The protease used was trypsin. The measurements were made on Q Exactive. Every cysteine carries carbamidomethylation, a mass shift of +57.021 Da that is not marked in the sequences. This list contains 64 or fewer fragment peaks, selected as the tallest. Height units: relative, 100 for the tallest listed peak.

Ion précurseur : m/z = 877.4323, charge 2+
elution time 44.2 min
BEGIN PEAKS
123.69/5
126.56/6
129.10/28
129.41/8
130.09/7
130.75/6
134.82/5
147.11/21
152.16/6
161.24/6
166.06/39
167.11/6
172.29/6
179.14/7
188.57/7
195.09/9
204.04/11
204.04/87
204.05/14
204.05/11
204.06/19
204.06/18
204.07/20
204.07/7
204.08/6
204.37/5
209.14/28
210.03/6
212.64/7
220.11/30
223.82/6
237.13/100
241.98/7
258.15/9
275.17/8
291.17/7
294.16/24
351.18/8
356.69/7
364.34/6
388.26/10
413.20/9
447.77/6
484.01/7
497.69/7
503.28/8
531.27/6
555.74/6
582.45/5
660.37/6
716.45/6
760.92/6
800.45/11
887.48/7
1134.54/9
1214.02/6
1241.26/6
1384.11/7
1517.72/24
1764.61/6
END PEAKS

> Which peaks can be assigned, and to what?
[(147.11, "y1"), (275.17, "y2"), (388.26, "y3"), (503.28, "y4"), (800.45, "y7"), (887.48, "y8"), (1134.54, "y10"), (1517.72, "y15"), (237.13, "b2"), (294.16, "b3"), (351.18, "b4"), (129.10, "y1-H2O"), (130.09, "y1-NH3"), (258.15, "y2-NH3"), (531.27, "b6-H2O"), (209.14, "a2"), (413.20, "int. PSLD")]

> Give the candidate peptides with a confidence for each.
VHGGPTASCSPSLDLQK
Certainty: secure, 99%